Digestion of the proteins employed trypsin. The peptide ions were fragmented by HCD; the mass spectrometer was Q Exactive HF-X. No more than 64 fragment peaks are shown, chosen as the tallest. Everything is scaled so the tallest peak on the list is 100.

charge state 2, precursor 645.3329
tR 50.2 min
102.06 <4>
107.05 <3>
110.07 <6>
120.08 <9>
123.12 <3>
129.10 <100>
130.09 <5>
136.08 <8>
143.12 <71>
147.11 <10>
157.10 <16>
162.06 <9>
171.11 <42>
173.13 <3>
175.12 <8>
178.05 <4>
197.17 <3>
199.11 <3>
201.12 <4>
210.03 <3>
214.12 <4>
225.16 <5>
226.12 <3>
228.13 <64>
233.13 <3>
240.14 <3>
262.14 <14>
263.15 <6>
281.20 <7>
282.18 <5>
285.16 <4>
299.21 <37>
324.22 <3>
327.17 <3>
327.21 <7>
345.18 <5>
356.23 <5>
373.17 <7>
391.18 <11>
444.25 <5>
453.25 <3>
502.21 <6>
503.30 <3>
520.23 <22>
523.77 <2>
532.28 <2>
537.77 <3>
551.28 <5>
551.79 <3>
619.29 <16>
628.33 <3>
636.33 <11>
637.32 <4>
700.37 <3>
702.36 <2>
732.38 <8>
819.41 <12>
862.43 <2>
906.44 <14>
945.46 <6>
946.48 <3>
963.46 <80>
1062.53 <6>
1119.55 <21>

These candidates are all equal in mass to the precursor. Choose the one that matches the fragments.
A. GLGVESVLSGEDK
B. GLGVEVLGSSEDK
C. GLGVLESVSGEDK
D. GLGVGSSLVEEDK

The answer is GLGVGSSLVEEDK, option D. Ion types: b and y; matched: 9 for A, 9 for B, 9 for C and 14 for D.

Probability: 0.99
Peak annotations: y1 +K at 147.11; y2 +D at 262.14; y3 +E at 391.18; y4 +E at 520.23; y5 +V at 619.29; y6 +L at 732.38; y7 +S at 819.41; y8 +S at 906.44; y9 +G at 963.46; y10 +V at 1062.53; y11 +G at 1119.55; b2 +GL at 171.11; b3 +G at 228.13; b4 +V at 327.21; y1-H2O at 129.10; y1-NH3 at 130.09; y3-H2O at 373.17; y4-H2O at 502.21; y9-H2O at 945.46; y11-H2O 2+ at 551.28; b6-H2O at 453.25; a2 at 143.12; a4 at 299.21; prec-H2O 2+ at 636.33; GV internal at 157.10; SL-CO internal at 173.13; SL internal at 201.12; GVG internal at 214.12; GSSL internal at 345.18; immonium E at 102.06